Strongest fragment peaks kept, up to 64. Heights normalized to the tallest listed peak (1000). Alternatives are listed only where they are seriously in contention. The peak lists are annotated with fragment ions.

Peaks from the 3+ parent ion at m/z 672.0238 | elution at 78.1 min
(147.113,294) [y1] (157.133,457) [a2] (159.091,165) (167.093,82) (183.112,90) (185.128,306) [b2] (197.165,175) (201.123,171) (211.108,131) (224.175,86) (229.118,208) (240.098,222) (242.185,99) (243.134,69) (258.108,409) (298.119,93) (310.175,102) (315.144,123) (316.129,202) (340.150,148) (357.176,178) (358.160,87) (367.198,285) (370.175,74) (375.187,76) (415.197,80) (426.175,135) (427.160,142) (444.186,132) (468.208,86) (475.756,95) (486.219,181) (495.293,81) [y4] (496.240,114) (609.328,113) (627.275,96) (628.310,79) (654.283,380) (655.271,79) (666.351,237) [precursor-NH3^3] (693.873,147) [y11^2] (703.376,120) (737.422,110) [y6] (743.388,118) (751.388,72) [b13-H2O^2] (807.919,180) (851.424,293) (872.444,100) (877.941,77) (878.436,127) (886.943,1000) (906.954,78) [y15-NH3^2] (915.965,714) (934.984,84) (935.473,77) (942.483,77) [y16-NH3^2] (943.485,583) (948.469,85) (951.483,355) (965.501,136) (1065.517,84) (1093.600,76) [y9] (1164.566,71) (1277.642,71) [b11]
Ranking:
#1 LASELNH[+57.0215]VQEVLEGYKK: very weak, 35%
#2 other: moderate, 65%
Neutral mass: 2013.050 Da

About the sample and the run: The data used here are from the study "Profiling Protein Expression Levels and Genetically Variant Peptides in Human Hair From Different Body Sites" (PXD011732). The origin of the sample is Homo sapiens. Digestion enzyme: trypsin. MS/MS on Q Exactive, fragmentation by HCD.